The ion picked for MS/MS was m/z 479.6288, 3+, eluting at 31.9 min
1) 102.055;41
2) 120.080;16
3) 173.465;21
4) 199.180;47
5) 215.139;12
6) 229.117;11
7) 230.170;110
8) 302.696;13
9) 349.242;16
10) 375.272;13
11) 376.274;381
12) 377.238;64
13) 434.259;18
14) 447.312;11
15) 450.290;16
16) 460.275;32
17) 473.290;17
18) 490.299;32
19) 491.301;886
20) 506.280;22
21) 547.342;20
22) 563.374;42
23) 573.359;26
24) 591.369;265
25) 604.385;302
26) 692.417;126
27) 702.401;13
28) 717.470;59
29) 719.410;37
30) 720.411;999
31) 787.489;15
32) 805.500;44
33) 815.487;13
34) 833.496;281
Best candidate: [+229.1629]-FTLELIDK[+229.1629]
Confidence: 99%
Modified residues: a TMT 6/10/11-plex tag on the N-terminus and a TMT 6/10/11-plex tag on K8; Molecular formula: C62[13C]8H115N11[15N]2O18; Calculated monoisotopic mass: 1435.8692 Da; Mass error: -3.2 ppm; Cleavages seen: 6 of 7; Source protein: Aminopeptidase (CTHT_0020550, G0S3C8); Residues: 636-643; Stretches of unproven order: T2-L3
Peak labels: b4+ = 720.411, y2+ = 491.301, y1+ = 376.274, y3+ = 604.385, b5+ = 833.496, b3+ = 591.369, a4+ = 692.417, cleaved tag = 230.170, b1+ = 377.238, y4+ = 717.470, a5+ = 805.500, a3+ = 563.374, imm E = 102.055, b2-H2O+ = 460.275, b3-H2O+ = 573.359, y2-H2O+ = 473.290, a2+ = 450.290, imm F = 120.080, a1+ = 349.242, y3++ = 302.696, b4-H2O+ = 702.401, b5-H2O+ = 815.487, int(TL) = 215.139, int(ID) = 229.117

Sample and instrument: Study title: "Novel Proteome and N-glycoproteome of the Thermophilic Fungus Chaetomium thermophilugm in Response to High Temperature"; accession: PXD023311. The sample was taken from Thermochaetoides thermophila. Experimental condition: strain: CGMCC 3.17990; material: mycelium; medium: CCM medium; time: 3 days growth; temperature: 30, 50 and 55 °C mixed in one TMT set; fraction: 9. The enzyme used for digestion was trypsin. Which instrument and fragmentation? Q Exactive Plus and HCD.